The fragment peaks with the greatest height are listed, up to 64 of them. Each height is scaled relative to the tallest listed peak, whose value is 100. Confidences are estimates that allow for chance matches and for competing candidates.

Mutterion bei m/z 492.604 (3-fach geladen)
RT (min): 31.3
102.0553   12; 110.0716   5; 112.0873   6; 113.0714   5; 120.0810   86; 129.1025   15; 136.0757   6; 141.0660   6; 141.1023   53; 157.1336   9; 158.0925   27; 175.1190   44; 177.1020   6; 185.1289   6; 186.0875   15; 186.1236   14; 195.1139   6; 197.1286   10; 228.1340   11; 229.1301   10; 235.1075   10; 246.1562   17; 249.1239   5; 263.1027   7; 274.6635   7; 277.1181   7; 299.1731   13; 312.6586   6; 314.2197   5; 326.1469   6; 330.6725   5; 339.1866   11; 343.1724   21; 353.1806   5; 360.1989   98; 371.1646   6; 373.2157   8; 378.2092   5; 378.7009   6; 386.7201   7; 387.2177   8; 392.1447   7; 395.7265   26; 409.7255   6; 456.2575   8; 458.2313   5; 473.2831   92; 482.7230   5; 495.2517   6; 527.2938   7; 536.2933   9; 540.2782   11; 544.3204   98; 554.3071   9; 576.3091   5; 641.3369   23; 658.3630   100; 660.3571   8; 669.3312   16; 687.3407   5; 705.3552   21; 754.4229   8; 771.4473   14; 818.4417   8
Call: [Carbamidomethyl]-KKDFELNALNAR
How sure: very likely
Alternatives: none found
Modified residues: carbamidomethylation on the N-terminus
Chemical formula: C64H106N20O20
Monoisotopic mass: 1474.7892 Da
Intensity explained: 75%
Bond coverage: 10 of 11
Measured neutral mass: 1474.790 Da
Order not shown by the fragments: D3-F4
Annotation: 175.1190 -> y1, 246.1562 -> y2, 360.1989 -> y3, 473.2831 -> y4, 544.3204 -> y5, 658.3630 -> y6, 771.4473 -> y7, 186.1236 -> b1, 314.2197 -> b2, 576.3091 -> b4, 705.3552 -> b5, 353.1806 -> b5(2+), 818.4417 -> b6, 409.7255 -> b6(2+), 158.0925 -> y1-NH3, 229.1301 -> y2-NH3, 343.1724 -> y3-NH3, 456.2575 -> y4-NH3, 527.2938 -> y5-NH3, 641.3369 -> y6-NH3, 754.4229 -> y7-NH3, 687.3407 -> b5-H2O, 458.2313 -> b7-NH3(2+), 157.1336 -> internal-AL-CO, 185.1289 -> internal-AL, 186.0875 -> internal-NA, 228.1340 -> internal-LN, 235.1075 -> internal-DF-CO, 249.1239 -> internal-FE-CO, 263.1027 -> internal-DF, 277.1181 -> internal-FE, 299.1731 -> internal-LNA, 392.1447 -> internal-DFE, 102.0553 -> imm. E, 112.0873 -> imm. R-NH3, 120.0810 -> imm. F

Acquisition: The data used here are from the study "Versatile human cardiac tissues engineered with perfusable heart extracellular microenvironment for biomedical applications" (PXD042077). The sample under study is from Sus scrofa domesticus. Conditions of this sample: material: decellularized heart extracellular matrix hydrogel. Proteins were subjected to digestion with trypsin. The measurements used Q Exactive HF as the mass spectrometer and HCD for fragmentation.